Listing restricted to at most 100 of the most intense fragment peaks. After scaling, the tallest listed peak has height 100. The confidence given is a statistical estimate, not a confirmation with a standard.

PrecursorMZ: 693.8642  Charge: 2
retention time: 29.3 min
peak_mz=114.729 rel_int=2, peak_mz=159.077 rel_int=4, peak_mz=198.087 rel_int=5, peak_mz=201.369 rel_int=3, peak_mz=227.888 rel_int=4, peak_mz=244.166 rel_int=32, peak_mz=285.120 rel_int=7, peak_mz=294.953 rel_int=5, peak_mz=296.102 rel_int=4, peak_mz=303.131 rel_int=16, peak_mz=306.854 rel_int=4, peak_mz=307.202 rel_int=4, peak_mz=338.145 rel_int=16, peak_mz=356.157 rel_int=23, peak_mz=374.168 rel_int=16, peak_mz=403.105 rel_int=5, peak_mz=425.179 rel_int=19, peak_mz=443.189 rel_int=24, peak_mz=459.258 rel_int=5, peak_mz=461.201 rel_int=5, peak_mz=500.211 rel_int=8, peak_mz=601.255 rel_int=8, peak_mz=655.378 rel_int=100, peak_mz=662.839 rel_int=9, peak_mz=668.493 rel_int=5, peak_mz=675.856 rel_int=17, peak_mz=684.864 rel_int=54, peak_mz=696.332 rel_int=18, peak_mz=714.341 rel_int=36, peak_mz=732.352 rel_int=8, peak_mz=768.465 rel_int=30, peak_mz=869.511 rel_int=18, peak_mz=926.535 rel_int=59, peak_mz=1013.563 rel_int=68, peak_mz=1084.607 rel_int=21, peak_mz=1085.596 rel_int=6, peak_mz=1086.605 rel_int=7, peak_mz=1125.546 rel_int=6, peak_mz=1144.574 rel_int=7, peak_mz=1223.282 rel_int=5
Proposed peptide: GTGSASGTLPVSQPK
Confidence: 0.99
Formula: C58H99N17O22 | Calculated monoisotopic mass: 1385.7151 Da | Mass error: -0.9 ppm | Backbone bonds with an ion: 9 of 14 | Protein: Ubiquitin carboxyl-terminal hydrolase 10 (USP10, Q14694) | Organism: Homo sapiens | Measured neutral mass: 1385.714 Da | Stretches of unproven order: G1-T2, G3-S4, P10-V11, S12-Q13, P14-K15
Peak identities:
* 159.077 = b2
* 198.087 = b3-H2O
* 244.166 = y2
* 285.120 = b4-H2O
* 303.131 = b4
* 356.157 = b5-H2O
* 374.168 = b5
* 443.189 = b6-H2O
* 459.258 = y4
* 461.201 = b6
* 500.211 = b7-H2O
* 601.255 = b8-H2O
* 655.378 = y6
* 684.864 = prec-H2O^2
* 714.341 = b9-H2O
* 732.352 = b9
* 768.465 = y7
* 869.511 = y8
* 926.535 = y9
* 1013.563 = y10
* 1084.607 = y11
* 1125.546 = b13-H2O

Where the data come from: The sample was prepared from Homo sapiens. Method used for fragmentation: HCD.